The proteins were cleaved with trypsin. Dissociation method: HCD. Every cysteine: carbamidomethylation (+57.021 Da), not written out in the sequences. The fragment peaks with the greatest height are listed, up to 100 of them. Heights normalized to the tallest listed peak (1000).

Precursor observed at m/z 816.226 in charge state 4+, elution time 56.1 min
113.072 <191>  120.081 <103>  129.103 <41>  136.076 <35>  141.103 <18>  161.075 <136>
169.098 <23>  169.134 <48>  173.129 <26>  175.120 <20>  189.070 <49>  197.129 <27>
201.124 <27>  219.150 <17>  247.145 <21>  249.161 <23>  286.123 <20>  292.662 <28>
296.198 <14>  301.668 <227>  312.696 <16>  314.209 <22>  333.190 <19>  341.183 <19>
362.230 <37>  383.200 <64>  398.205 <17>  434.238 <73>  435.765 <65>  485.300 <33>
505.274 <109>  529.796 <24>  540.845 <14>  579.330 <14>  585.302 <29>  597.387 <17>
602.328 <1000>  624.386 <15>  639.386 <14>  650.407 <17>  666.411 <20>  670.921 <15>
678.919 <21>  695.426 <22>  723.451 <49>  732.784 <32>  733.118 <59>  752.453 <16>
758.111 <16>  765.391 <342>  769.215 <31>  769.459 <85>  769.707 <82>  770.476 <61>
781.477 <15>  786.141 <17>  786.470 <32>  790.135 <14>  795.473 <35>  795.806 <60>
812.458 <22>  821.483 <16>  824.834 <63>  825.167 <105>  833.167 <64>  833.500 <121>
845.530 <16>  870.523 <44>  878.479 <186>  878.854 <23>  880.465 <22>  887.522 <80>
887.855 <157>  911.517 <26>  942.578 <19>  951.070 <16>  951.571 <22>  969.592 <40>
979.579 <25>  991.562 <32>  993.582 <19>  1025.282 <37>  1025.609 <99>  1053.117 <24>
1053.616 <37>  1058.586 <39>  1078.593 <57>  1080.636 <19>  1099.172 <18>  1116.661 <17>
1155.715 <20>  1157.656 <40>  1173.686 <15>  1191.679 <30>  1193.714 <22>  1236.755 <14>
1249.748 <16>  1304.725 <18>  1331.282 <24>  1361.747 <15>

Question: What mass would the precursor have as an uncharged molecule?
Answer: It is 3260.875 Da, since (m/z − 1.00728) × 4 gives that value.

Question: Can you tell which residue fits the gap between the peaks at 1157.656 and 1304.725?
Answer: The residue mass of phenylalanine (F) is 147.068, which matches the gap of 147.069.

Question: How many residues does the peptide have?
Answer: It contains 30 residues.

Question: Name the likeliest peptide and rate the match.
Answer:
1. GMPVTARVVFVFGPDKKLKLSILYPATTGR | 99%

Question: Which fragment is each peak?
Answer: 175.120 = y1 +R | 333.190 = y3 +TG | 434.238 = y4 +T | 505.274 = y5 +A | 602.328 = y6 +P | 301.668 = y6++ | 765.391 = y7 +Y | 383.200 = y7++ | 878.479 = y8 +L | 991.562 = y9 +I | 1078.593 = y10 +S | 1191.679 = y11 +L | 951.070 = y17++ | 979.579 = y18++ +G | 1053.117 = y19++ +F | 1025.282 = y28+++ | 189.070 = b2 +GM | 286.123 = b3 +P | 911.517 = b9 | 1058.586 = b10 +F | 529.796 = b10++ | 1157.656 = b11 +V | 579.330 = b11++ | 1304.725 = b12 +F | 1361.747 = b13 +G | 795.473 = b22+++ | 833.167 = b23+++ +L | 887.522 = b24+++ +Y | 585.302 = y6-NH3 | 292.662 = y6-H2O++ | 161.075 = a2 | 141.103 = internal-PA-CO | 169.098 = internal-PA | 169.134 = internal-PV-CO | 173.129 = internal-VT-CO | 197.129 = internal-PV | 201.124 = internal-VT | 219.150 = internal-VF-CO | 247.145 = internal-VF | 296.198 = internal-LSI-H2O | 314.209 = internal-LSI | 341.183 = internal-PDK | 398.205 = internal-GPDK | 624.386 = internal-PVTARV | 120.081 = F immonium | 136.076 = Y immonium | 795.806 = b22+++ M+1 | 833.500 = b23+++ M+1 | 887.855 = b24+++ M+1 | 951.571 = y17++ M+1 | 1025.609 = y28+++ M+1 | 1053.616 = y19++ M+1